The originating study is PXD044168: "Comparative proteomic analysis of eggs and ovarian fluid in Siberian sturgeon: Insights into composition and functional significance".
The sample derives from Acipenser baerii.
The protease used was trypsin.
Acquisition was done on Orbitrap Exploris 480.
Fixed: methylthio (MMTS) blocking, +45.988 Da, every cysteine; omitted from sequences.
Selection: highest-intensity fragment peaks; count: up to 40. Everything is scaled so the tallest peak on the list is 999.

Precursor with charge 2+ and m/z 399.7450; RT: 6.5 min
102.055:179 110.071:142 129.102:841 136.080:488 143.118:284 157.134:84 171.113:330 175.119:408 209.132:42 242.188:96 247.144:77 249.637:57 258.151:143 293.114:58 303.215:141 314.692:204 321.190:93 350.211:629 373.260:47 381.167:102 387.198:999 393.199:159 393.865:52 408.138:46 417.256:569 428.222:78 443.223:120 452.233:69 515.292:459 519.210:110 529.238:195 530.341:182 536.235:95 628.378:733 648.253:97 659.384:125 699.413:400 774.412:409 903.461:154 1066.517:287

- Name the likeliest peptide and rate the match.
  VALKPDR
Match confidence: 99%
Competing matches: none close

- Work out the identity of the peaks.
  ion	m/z
a2	143.118
b2	171.113
y1	175.119
LK internal	242.188
y4-NH3²⁺	249.637
y4²⁺	258.151
y5²⁺	314.692
y6²⁺	350.211
y3	387.198
y4	515.292
y5	628.378
y6	699.413
Another precursor seems to contribute: KYEDEINKR (3+), giving y2 303.215, y3 417.256, y4 530.341, b4 536.235, y5 659.384, y6 774.412, y8 1066.517